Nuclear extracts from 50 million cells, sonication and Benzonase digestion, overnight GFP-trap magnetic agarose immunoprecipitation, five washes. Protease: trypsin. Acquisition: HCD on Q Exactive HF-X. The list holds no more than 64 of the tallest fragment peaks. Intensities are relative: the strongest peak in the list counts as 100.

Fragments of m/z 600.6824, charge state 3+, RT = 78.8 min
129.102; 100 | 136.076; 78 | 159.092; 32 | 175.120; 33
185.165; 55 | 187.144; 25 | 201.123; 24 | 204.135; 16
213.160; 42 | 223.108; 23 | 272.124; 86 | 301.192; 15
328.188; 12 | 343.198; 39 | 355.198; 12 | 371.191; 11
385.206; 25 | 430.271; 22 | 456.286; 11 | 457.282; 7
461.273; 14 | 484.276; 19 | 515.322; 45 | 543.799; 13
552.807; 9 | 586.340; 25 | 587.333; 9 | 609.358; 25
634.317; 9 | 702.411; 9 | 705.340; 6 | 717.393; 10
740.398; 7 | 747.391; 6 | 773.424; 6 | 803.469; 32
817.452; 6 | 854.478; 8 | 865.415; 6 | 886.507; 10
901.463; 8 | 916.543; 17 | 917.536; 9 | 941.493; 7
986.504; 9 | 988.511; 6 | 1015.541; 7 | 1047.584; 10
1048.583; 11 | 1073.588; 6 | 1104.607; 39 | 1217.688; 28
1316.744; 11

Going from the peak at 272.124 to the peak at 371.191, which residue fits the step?
With a residue mass of 99.068, valine (V) matches the gap of 99.067.

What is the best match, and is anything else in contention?
VGDVIVLGMITQLKEGK
Confidence: 99%
Alternatives: none

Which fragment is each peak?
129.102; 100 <a2> | 136.076; 78 <unknown> | 159.092; 32 <unknown> | 175.120; 33 <unknown>
185.165; 55 <internal-VI-CO> | 187.144; 25 <unknown> | 201.123; 24 <unknown> | 204.135; 16 <y2>
213.160; 42 <internal-VI> | 223.108; 23 <unknown> | 272.124; 86 <b3> | 301.192; 15 <unknown>
328.188; 12 <internal-DVI> | 343.198; 39 <y6-NH3^2+> | 355.198; 12 <unknown> | 371.191; 11 <b4>
385.206; 25 <internal-GDVI> | 430.271; 22 <unknown> | 456.286; 11 <unknown> | 457.282; 7 <unknown>
461.273; 14 <y4> | 484.276; 19 <b5> | 515.322; 45 <unknown> | 543.799; 13 <y10-H2O^2+>
552.807; 9 <y10^2+> | 586.340; 25 <unknown> | 587.333; 9 <unknown> | 609.358; 25 <y11^2+>
634.317; 9 <unknown> | 702.411; 9 <y6> | 705.340; 6 <unknown> | 717.393; 10 <unknown>
740.398; 7 <unknown> | 747.391; 6 <unknown> | 773.424; 6 <unknown> | 803.469; 32 <y7>
817.452; 6 <unknown> | 854.478; 8 <unknown> | 865.415; 6 <unknown> | 886.507; 10 <unknown>
901.463; 8 <unknown> | 916.543; 17 <y8> | 917.536; 9 <unknown> | 941.493; 7 <unknown>
986.504; 9 <unknown> | 988.511; 6 <unknown> | 1015.541; 7 <unknown> | 1047.584; 10 <y9>
1048.583; 11 <y9 13C> | 1073.588; 6 <unknown> | 1104.607; 39 <y10> | 1217.688; 28 <y11>
1316.744; 11 <y12>

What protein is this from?
DNA polymerase epsilon subunit 2 (Pole2, O54956), residues 178 to 194.

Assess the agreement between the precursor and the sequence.
The calculated m/z equals 600.6815; accordingly, the error equals +1.5 ppm.

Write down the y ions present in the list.
y2, y4, y6, y7, y8, y9, y10, y11 and y12.